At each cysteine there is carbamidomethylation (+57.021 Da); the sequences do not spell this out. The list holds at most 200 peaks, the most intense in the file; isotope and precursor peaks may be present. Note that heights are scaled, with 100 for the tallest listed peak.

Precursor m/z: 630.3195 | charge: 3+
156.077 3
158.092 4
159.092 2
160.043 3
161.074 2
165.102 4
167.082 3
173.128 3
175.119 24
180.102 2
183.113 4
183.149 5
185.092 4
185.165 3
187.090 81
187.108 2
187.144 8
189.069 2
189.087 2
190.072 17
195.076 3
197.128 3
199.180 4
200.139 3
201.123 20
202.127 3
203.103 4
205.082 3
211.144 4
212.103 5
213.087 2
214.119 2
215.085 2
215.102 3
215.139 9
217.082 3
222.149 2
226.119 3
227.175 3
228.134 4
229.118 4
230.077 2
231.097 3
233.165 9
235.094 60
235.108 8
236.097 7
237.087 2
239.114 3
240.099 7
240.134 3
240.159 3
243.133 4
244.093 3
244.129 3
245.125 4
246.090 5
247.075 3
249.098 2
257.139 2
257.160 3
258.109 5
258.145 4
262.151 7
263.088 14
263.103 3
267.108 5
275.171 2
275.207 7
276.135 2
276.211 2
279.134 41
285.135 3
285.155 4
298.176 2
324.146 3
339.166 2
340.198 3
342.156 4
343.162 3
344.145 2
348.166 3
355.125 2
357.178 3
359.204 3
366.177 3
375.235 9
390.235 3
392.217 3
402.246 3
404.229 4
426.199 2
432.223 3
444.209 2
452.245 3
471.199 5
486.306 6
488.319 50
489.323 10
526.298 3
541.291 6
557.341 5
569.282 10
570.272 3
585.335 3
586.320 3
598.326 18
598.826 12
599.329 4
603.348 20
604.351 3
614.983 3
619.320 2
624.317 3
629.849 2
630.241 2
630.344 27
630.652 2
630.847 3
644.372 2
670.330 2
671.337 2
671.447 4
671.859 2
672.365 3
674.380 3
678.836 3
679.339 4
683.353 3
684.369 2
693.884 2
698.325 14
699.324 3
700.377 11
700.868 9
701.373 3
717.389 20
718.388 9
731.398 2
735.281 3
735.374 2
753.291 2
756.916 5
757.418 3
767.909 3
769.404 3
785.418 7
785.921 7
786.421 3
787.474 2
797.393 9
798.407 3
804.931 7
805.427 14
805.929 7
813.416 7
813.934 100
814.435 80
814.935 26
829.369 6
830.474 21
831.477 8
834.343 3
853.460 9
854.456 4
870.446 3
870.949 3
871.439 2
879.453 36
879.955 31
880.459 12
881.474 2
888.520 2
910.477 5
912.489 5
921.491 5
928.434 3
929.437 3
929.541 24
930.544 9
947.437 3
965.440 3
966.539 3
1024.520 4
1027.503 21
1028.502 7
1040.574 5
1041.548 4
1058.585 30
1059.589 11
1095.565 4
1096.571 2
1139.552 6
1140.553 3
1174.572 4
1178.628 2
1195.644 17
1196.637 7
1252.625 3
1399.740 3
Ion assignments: 158.092 y1-NH3 | 161.074 int(MG-CO) | 173.128 int(IS-CO) | 175.119 y1 | 183.113 int(IS-H2O) | 189.069 int(MG) | 199.180 int(LI-CO) | 200.139 int(LN-CO) | 201.123 int(IS) | 202.127 int(IS) M+1 | 227.175 int(LI) | 228.134 int(LN) | 229.118 int(EV) | 230.077 int(NN[Deamidated]) | 235.094 a2 | 236.097 a2 M+1 | 239.114 int(HE-CO) | 245.125 y2-NH3 | 246.090 int(MGG) | 249.098 int(HE-H2O) | 257.139 int(FH-CO) | 262.151 y2 | 263.088 b2 | 267.108 int(HE) | 285.135 int(FH) | 285.155 int(GGLG) | 342.156 int(GFH) | 343.162 int(LNN[Deamidated]) | 348.166 int(HEV-H2O) | 366.177 int(HEV) | 375.235 y3 | 471.199 int(GFHE) | 488.319 y4 | 489.323 y4 M+1 | 585.335 y5-H2O | 586.320 y5-NH3 | 598.326 y10++ | 598.826 y10++ M+1 | 599.329 y10++ M+2 | 603.348 y5 | 604.351 y5 M+1 | 624.317 precursor-H2O+++ | 671.859 y11++ | 672.365 y11++ M+1 | 700.377 y12++ | 717.389 y6 | 718.388 y6 M+1 | 756.916 y13++ | 757.418 y13++ M+1 | 785.418 y14++ | 785.921 y14++ M+1 | 786.421 y14++ M+2 | 804.931 y15-H2O++ | 805.427 y15-NH3++ | 805.929 y15-NH3++ M+1 | 813.934 y15++ | 814.435 y15++ M+1 | 814.935 y15++ M+2 | 830.474 y7 | 831.477 y7 M+1 | 870.446 y16-H2O++ | 870.949 y16-H2O++ M+1 | 879.453 y16++ | 879.955 y16++ M+1 | 880.459 y16++ M+2 | 929.541 y8 | 930.544 y8 M+1 | 1040.574 y9-H2O | 1041.548 y9-NH3 | 1058.585 y9 | 1059.589 y9 M+1 | 1195.644 y10 | 1196.637 y10 M+1 | 1399.740 y12
Ranked matches:
1) MMGGLGFHEVLNN[Deamidated]LISR: 99%
Mods: deamidation on N13 | Theoretical neutral mass: 1887.9335 Da | Bond coverage: 16 of 16 | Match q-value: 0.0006 | Taxon: Homo sapiens | Neutral mass: 1887.937 Da

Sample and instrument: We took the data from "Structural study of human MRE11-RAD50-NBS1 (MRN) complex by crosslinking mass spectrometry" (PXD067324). Sample organism: Homo sapiens. Sample conditions: material: purified recombinant MRN complex with ATM and DNA; strain: Expi293F (expression host); treatment: BS3 crosslinking with 80 bp dsDNA, ATP and ATM; extract: in-gel trypsin digest. Digestion of the proteins employed trypsin. The experiment used Orbitrap Exploris 480 as its mass spectrometer. Fragment peaks have been charge-reduced to 1+ wherever their charge could be determined.